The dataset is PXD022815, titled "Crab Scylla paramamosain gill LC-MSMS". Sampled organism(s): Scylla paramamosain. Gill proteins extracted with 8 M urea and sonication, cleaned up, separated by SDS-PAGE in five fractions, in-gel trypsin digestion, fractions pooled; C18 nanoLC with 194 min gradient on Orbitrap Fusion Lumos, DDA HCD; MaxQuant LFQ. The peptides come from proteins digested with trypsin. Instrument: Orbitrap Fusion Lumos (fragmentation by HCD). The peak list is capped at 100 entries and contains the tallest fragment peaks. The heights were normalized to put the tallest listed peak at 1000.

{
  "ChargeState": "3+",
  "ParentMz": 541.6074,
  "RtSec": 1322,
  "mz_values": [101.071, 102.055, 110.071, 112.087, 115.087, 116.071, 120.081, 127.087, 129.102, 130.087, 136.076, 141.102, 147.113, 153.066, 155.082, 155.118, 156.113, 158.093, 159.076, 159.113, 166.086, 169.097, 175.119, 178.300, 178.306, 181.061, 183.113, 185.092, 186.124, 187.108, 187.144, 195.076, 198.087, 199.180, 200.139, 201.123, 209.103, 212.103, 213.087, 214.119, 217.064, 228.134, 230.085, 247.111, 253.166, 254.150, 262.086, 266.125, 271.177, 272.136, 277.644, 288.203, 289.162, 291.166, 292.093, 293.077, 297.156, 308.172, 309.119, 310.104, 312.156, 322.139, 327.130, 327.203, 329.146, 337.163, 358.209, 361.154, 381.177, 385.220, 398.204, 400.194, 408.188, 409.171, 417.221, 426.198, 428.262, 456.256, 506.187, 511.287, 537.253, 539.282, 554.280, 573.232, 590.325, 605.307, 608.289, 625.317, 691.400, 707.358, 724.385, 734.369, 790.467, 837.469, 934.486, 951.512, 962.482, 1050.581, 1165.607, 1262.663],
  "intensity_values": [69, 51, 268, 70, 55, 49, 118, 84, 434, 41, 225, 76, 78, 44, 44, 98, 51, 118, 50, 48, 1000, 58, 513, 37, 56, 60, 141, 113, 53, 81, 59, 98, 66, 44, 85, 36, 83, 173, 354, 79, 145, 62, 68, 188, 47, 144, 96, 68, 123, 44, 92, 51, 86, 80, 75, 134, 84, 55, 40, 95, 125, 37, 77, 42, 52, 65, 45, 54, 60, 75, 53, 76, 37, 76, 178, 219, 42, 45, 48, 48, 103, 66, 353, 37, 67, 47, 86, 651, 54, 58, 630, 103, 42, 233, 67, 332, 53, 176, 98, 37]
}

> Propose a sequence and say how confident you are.
VM(ox)NPDVNIVAHQNR (confident, 99%)

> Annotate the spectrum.
625.317 → y(5)
724.385 → y(6)
175.119 → y(1)
554.280 → y(4)
951.512 → y(8)
110.071 → imm(H)
837.469 → y(7)
426.198 → internal NPDV
247.111 → b(2)
417.221 → y(3)
1050.581 → y(9)
183.113 → b(2)-CH4SO
312.156 → internal PDV
158.093 → y(1)-NH3
537.253 → y(4)-NH3
1165.607 → y(10)
277.644 → y(4)(2+)
289.162 → y(2)
608.289 → y(5)-NH3
297.156 → b(3)-CH4SO
327.130 → internal NPD
400.194 → y(3)-NH3
112.087 → imm(R-NH3)
101.071 → imm(Q)
934.486 → y(8)-NH3
539.282 → internal PDVNI
337.163 → internal AHQ
707.358 → y(6)-NH3
308.172 → internal VAH
361.154 → b(3)
329.146 → internal DVN
272.136 → y(2)-NH3
327.203 → internal VNI
1262.663 → y(11)
573.232 → b(5)

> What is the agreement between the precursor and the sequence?
m/z (calc) = 541.6071; error = +0.6 ppm.

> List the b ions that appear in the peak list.
b2, b3 and b5.

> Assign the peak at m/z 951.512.
The m/z 951.512 peak is y(8), meaning the last 8 residues (NIVAHQNR), charge 1+.

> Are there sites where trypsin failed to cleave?
No, none.